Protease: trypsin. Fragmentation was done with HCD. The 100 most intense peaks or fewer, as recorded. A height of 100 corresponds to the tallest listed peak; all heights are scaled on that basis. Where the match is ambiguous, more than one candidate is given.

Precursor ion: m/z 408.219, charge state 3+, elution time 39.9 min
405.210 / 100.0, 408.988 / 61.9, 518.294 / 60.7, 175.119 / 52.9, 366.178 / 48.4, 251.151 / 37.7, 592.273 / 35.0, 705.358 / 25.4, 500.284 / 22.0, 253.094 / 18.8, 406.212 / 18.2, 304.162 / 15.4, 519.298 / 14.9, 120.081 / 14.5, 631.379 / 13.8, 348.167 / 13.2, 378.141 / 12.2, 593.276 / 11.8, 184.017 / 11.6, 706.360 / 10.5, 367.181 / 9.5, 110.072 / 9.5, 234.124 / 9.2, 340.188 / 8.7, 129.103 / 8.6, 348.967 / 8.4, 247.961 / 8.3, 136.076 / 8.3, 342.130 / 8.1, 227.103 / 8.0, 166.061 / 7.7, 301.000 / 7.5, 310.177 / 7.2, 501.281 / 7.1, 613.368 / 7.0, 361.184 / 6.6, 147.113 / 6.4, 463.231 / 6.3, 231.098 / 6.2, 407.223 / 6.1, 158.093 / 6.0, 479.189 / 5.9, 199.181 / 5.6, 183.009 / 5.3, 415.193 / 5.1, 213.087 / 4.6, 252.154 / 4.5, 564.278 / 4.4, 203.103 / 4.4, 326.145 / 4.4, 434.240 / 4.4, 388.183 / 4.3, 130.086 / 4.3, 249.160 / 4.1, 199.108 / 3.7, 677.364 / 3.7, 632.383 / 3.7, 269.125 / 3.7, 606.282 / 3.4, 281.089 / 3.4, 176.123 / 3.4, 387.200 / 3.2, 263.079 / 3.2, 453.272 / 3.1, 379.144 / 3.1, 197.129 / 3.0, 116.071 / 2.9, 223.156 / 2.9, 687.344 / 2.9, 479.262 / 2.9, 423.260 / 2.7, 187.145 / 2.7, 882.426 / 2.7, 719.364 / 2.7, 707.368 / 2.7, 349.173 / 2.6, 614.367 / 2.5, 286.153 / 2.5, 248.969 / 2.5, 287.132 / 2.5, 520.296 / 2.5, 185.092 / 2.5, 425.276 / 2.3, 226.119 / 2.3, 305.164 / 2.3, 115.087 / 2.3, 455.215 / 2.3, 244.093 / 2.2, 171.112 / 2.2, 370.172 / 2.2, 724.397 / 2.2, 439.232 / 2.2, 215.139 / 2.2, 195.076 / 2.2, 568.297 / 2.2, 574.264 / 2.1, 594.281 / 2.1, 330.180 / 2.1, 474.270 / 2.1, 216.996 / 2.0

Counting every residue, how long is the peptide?
It has 10 residues.

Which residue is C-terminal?
Arginine, symbol R.

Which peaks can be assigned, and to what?
175.119  y1
304.162  y2
405.210  y3
518.294  y4
631.379  y5
251.151  b2
366.178  b3
463.231  b4
592.273  b5
705.358  b6
158.093  y1-17
286.153  y2-18
287.132  y2-17
387.200  y3-18
388.183  y3-17
500.284  y4-18
613.368  y5-18
348.167  b3-18
574.264  b5-18
687.344  b6-18
223.156  a2
564.278  a5
677.364  a6
185.092  int. DP-28
187.145  int. LT-28
197.129  int. LT-18
199.108  int. PQ(deam)-28
203.103  int. TE-28
213.087  int. DP
215.139  int. LT
227.103  int. PQ(deam)
231.098  int. TE
253.094  int. HD
340.188  int. PQ(deam)L
342.130  int. DPQ(deam)
453.272  int. PQ(deam)LL
455.215  int. DPQ(deam)L
479.189  int. HDPQ(deam)
110.072  immonium H
176.123  y1+i
252.154  b2+i
305.164  y2+i
349.173  b3-18+i
367.181  b3+i
406.212  y3+i
519.298  y4+i
520.296  y4+2i
593.276  b5+i
594.281  b5+2i
614.367  y5-18+i
632.383  y5+i
706.360  b6+i
707.368  b6+2i

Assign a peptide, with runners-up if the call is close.
#1 IHDPQ(deam)LLTER - confident

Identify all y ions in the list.
y1, y2, y3, y4 and y5.

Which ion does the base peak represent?
The ion y3 accounts for m/z 405.210: the last 3 residues (TER), charge 1+.

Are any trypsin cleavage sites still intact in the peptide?
No missed cleavages.

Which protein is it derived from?
Aspartate--tRNA ligase, cytoplasmic (DARS1, P14868), residues 432 to 441.